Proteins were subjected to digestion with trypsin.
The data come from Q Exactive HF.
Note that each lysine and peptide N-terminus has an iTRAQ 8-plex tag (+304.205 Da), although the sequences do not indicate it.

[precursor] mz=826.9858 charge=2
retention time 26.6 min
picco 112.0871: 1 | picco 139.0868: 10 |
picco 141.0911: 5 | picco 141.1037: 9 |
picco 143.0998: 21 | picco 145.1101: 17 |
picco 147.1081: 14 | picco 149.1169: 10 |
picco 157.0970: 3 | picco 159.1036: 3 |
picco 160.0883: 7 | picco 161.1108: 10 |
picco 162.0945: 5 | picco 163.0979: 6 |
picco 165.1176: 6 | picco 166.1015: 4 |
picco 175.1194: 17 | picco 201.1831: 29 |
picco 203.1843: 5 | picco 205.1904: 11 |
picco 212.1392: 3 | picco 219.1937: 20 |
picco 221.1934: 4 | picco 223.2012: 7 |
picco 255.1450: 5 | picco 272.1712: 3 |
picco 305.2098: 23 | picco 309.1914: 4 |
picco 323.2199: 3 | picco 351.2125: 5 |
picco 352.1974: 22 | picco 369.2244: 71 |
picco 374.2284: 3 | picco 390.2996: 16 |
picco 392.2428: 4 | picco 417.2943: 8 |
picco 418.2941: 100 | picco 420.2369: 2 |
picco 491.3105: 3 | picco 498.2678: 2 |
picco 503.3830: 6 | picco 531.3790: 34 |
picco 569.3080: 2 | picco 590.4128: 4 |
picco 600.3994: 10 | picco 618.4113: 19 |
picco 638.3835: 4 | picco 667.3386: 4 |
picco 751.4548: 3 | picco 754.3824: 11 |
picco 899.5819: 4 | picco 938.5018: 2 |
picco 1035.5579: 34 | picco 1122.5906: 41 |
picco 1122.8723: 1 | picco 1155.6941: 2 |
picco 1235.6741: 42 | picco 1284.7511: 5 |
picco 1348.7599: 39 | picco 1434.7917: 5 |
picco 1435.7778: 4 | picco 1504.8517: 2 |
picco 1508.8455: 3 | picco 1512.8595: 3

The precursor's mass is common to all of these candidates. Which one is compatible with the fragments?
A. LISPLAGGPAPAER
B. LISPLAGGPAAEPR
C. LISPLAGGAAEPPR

LISPLAGGAAEPPR, option C. Ion types: b and y; matched: 10 for A, 11 for B and 16 for C.

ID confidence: confident
Fragment annotation:
112.0871 → immonium R-NH3
175.1194 → y1
255.1450 → y2-NH3
272.1712 → y2
305.2098 → whole tag
351.2125 → y3-H2O
352.1974 → y3-NH3
369.2244 → y3
390.2996 → a1
418.2941 → b1
498.2678 → y4
503.3830 → a2
531.3790 → b2
569.3080 → y5
590.4128 → a3
600.3994 → b3-H2O
618.4113 → b3
754.3824 → y8
899.5819 → b6
938.5018 → y10
1035.5579 → y11
1122.5906 → y12
1155.6941 → b10
1235.6741 → y13
1284.7511 → b11